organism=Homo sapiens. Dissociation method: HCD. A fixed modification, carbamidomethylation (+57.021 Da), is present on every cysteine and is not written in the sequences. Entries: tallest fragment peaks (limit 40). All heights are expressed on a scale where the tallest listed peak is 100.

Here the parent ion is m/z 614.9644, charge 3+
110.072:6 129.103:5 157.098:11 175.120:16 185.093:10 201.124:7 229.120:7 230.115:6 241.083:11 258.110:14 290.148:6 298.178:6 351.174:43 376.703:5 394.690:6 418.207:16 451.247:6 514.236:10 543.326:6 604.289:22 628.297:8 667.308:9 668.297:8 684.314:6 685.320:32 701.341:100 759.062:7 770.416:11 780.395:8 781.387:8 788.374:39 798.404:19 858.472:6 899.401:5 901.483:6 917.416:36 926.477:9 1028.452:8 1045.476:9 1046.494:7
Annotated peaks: a2 157.098; y1 175.120; b2 185.093; internal VT 201.124; internal TQ 230.115; internal QE 258.110; y2 290.148; internal PVT 298.178; y5^2 351.174; y6^2 394.690; y3 418.207; y8-H2O^2 514.236; y4 604.289; b6 628.297; b7-H2O 667.308; b7-NH3 668.297; y5-NH3 684.314; b7 685.320; y5 701.341; b8-H2O 780.395; y6 788.374; b8 798.404; y7-H2O 899.401; y7 917.416; y8-NH3 1028.452; y8 1045.476
Best match: SPVTQDGIQESPWQDR [almost certain]
Modifications: none
Bonds covered: 11 of 15
Source protein: Breast cancer anti-estrogen resistance protein 3 (BCAR3, O75815)
Precursor neutral mass: 1841.871 Da